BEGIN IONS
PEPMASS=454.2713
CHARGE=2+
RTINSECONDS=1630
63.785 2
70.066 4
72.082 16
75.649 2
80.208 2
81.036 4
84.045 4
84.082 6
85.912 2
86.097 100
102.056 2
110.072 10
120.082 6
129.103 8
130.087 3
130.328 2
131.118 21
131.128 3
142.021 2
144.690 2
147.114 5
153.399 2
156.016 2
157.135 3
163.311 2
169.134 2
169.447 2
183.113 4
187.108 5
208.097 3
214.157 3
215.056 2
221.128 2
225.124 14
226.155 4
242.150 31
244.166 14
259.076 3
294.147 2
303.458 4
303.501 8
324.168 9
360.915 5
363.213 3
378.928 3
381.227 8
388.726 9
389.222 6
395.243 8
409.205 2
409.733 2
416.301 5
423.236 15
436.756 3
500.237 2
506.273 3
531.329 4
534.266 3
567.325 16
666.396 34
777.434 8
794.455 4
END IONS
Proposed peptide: IQVSVHPK
How sure: 99%
Runners-up: none
PTMs: none | Molecular formula: C41H70N12O11 | Monoisotopic mass: 906.5287 Da | Backbone bonds with an ion: 6 of 7 | Taxon: Drosophila melanogaster | Neutral mass: 906.528 Da | Order taken from the database: S4-V5
Peaks accounted for: y1 (147.114), y2 (244.166), y3 (381.227), y5 (567.325), y6 (666.396), y7 (794.455), b2 (242.150), y1-18 (129.103), y1-17 (130.087), y2-18 (226.155), y3-18 (363.213), y7-17 (777.434), y7-18(2+) (388.726), y7-17(2+) (389.222), b2-17 (225.124), a2 (214.157), internal-VS (187.108), internal-SVH (324.168), internal-VSVH (423.236), P immonium (70.066), V immonium (72.082), Q-17 immonium (84.045), K-17 immonium (84.082), L/I immonium (86.097), H immonium (110.072)

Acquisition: The sample under study is from Drosophila melanogaster. Experimental condition: material: cultured cells; medium: Schneider's Drosophila medium; time: 48 h. Cleaved with trypsin. Data were collected with HCD fragmentation on Q Exactive HF.